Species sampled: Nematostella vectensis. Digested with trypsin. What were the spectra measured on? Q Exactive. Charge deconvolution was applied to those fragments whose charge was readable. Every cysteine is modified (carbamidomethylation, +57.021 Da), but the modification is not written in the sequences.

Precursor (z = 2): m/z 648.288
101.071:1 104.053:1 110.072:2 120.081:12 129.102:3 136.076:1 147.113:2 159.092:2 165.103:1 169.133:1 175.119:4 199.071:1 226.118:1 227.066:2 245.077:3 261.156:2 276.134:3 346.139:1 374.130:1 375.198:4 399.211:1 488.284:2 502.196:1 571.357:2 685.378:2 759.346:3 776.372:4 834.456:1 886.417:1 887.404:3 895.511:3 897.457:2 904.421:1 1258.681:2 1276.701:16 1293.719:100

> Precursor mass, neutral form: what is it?
It is 1294.561 Da, since (m/z − 1.00728) × 2 gives that value.

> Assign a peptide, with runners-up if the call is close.
1. EDFQQCLNNK 99%

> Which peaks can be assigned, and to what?
101.071 imm(Q) | 120.081 imm(F) | 129.102 y1-H2O+ | 147.113 y1+ | 227.066 b2-H2O+ | 245.077 b2+ | 261.156 y2+ | 374.130 b3-H2O+ | 375.198 y3+ | 488.284 y4+ | 502.196 b4-H2O+ | 759.346 y6-NH3+ | 776.372 y6+ | 887.404 y7-NH3+ | 904.421 y7+

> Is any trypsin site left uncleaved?
No.

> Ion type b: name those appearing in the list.
b2.

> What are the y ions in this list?
y1, y2, y3, y4, y6 and y7.

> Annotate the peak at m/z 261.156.
m/z: 261.156 | Ion: y2+ | Description: the last 2 residues (NK), charge 1+